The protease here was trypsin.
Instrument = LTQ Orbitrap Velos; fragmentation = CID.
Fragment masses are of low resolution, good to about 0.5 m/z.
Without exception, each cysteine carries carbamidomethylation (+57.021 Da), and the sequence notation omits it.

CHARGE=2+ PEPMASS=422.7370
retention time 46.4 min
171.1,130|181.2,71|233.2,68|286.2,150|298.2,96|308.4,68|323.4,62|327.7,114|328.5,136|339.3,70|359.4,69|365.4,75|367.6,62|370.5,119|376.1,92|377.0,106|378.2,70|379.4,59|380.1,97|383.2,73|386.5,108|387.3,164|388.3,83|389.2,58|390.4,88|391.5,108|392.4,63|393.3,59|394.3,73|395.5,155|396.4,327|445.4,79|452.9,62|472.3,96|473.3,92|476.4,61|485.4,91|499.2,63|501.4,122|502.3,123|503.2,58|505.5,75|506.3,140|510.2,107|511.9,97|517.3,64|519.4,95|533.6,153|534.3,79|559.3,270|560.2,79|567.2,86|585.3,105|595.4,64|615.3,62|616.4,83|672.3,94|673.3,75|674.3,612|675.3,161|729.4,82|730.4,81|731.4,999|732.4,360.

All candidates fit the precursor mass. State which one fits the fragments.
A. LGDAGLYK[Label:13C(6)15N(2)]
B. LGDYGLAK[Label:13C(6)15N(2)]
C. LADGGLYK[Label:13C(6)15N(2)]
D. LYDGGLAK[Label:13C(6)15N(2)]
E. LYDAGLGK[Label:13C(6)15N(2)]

Answer: B
The number of matched b and y ions is 5 for A, 8 for B, 1 for C, 6 for D and 3 for E.

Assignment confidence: high, 99%
Ions assigned: [(731.4, "y7"), (674.3, "y6"), (732.4, "y7 iso1"), (396.4, "y4"), (559.3, "y5"), (675.3, "y6 iso1"), (286.2, "b3"), (506.3, "b5"), (171.1, "b2"), (672.3, "b7-H2O"), (560.2, "y5 iso1"), (339.3, "y3")]